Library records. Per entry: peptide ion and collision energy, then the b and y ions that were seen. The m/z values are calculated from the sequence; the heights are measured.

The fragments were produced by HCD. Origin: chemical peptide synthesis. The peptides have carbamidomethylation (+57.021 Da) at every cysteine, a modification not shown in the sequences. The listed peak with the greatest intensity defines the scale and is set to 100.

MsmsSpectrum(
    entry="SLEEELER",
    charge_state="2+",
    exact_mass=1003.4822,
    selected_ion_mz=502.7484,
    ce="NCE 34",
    msms=[(175.119, 27, "y1"), (201.123, 32, "b2"), (304.162, 10, "y2"), (330.166, 4, "b3"), (417.246, 15, "y3"), (546.288, 24, "y4"), (675.331, 45, "y5"), (804.373, 100, "y6"), (917.457, 2, "y7")]
)

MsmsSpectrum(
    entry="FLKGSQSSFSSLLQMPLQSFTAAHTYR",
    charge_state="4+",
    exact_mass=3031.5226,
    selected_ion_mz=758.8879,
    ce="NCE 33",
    msms=[(175.119, 53, "y1"), (261.160, 22, "b2"), (331.187, 5, "b6²⁺"), (338.182, 9, "y2"), (410.209, 11, "y7²⁺"), (439.230, 25, "y3"), (464.574, 10, "y12³⁺"), (483.743, 2, "y8²⁺"), (491.753, 6, "b9²⁺"), (508.254, 7, "y13³⁺"), (527.259, 7, "y9²⁺"), (576.289, 51, "y4"), (591.289, 24, "y10²⁺"), (635.327, 5, "b12²⁺"), (647.326, 35, "y5"), (647.831, 20, "y11²⁺"), (661.367, 14, "b6"), (696.357, 100, "y12²⁺"), (718.363, 33, "y6"), (733.374, 4, "y19³⁺"), (748.399, 16, "b7"), (761.877, 42, "y13²⁺"), (762.384, 37, "y20³⁺"), (791.395, 4, "y21³⁺"), (819.411, 60, "y7"), (821.419, 10, "b15²⁺"), (825.906, 5, "y14²⁺"), (835.431, 22, "b8"), (865.441, 60, "b24³⁺"), (882.448, 9, "y15²⁺"), (926.487, 8, "b17²⁺"), (953.478, 7, "b26³⁺"), (962.492, 11, "y26³⁺"), (966.479, 32, "y8"), (982.499, 13, "b9"), (990.517, 9, "b18²⁺"), (1053.511, 83, "y9"), (1156.563, 9, "b11"), (1181.570, 37, "y10"), (1269.647, 11, "b12"), (1391.707, 49, "y12")]
)

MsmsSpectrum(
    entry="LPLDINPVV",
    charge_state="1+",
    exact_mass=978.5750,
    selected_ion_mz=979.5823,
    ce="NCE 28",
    msms=[(211.144, 10, "b2"), (217.155, 3, "y2"), (314.207, 29, "y3"), (324.228, 3, "b3"), (428.250, 29, "y4"), (439.255, 69, "b4"), (552.339, 31, "b5"), (666.382, 100, "b6"), (763.435, 10, "b7"), (862.503, 19, "b8"), (866.498, 8, "y8")]
)